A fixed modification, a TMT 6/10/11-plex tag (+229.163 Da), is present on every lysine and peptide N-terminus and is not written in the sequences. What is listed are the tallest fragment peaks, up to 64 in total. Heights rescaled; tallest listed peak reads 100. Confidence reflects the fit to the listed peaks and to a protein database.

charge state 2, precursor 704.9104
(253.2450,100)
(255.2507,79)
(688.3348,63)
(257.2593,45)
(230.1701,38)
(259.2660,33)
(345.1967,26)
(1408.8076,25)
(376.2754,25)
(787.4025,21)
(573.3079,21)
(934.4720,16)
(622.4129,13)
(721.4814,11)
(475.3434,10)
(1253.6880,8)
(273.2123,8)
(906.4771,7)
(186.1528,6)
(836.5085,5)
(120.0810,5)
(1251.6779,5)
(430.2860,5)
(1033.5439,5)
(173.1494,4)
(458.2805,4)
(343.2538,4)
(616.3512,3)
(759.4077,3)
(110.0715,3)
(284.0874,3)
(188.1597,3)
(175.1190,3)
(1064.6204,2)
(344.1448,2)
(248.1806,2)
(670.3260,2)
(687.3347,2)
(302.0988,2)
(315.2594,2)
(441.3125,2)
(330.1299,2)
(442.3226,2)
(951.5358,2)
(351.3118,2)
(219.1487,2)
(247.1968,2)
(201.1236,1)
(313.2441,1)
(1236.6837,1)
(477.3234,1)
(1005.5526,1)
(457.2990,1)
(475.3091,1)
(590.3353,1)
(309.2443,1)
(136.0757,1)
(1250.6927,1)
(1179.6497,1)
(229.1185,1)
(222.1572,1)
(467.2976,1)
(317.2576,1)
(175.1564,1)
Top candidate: DLDDVFVK
Posterior probability: 99%
Chemical formula: C59[13C]8H107N11[15N]2O19
Theoretical neutral mass: 1407.8015 Da
Precursor error: +3.3 ppm
Matched intensity: 48%
Cleavages seen: 7 of 7
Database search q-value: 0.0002
Protein match: peptidylprolyl isomerase (KIW84_046116, A0A9D4XQM5)
Location: 173-180
Organism: Pisum sativum
Precursor neutral mass: 1407.806 Da
Residues whose order the peaks leave open: none
Peak identities:
mz,ion
120.08,imm(F)
230.17,whole tag
330.13,internal-DDV
344.14,internal-LDD
345.20,b1
376.28,y1
430.29,a2
458.28,b2
475.34,y2
573.31,b3
622.41,y3
670.33,b4-H2O
688.33,b4
721.48,y4
759.41,a5
787.40,b5
836.51,y5
906.48,a6
934.47,b6
951.54,y6
1033.54,b7
1064.62,y7
1408.81,parent

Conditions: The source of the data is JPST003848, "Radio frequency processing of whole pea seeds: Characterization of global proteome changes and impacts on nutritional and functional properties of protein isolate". Organism(s): Lathyrus oleraceus subsp. oleraceus. Recorded for this sample: material: seed protein isolate. Digest: trypsin. Which instrument? Q Exactive.